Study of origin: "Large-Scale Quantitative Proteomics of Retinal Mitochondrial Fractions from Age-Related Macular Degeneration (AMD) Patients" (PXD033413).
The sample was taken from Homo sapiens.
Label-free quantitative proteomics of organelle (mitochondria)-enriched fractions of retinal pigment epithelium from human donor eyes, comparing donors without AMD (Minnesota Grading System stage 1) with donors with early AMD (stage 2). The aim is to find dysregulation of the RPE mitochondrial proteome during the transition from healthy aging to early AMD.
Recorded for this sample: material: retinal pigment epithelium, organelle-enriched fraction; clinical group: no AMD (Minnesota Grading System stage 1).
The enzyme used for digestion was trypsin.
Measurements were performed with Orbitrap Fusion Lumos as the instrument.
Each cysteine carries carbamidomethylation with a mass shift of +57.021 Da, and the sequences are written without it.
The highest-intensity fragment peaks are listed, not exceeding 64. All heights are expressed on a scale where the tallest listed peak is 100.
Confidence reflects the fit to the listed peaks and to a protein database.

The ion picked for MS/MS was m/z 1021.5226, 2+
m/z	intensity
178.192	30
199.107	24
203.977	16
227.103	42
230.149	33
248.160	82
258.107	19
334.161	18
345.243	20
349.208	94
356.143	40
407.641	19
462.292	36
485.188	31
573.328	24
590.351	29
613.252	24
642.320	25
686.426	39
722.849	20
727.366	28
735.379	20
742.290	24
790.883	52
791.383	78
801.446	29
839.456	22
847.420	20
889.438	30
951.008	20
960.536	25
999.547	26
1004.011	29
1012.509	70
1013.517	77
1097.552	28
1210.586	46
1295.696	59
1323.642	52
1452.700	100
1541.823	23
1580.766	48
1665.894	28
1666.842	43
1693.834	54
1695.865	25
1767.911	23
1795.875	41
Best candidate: PEEEQELRAQLEQLTTK [confident]
PTMs: none
Elemental formula: C86H144N24O33
Mass error: -1.0 ppm
Intensity explained: 58%
Species: Homo sapiens
Observed mass: 2041.031 Da
Order taken from the database: P1-E2, L7-A9, Q10-L11, T16-K17
Annotation:
ion	m/z
y2	248.160
y3	349.208
y4	462.292
y5	590.351
y8	960.536
b2	227.103
b3	356.143
b4	485.188
b5	613.252
b6	742.290
b11	1323.642
b12	1452.700
b13	1580.766
b13++	790.883
b14	1693.834
b14++	847.420
y2-H2O	230.149
y5-NH3	573.328
b15-NH3++	889.438
a2	199.107
p-H2O++	1012.509
internal EQ	258.107
b13++ M+1	791.383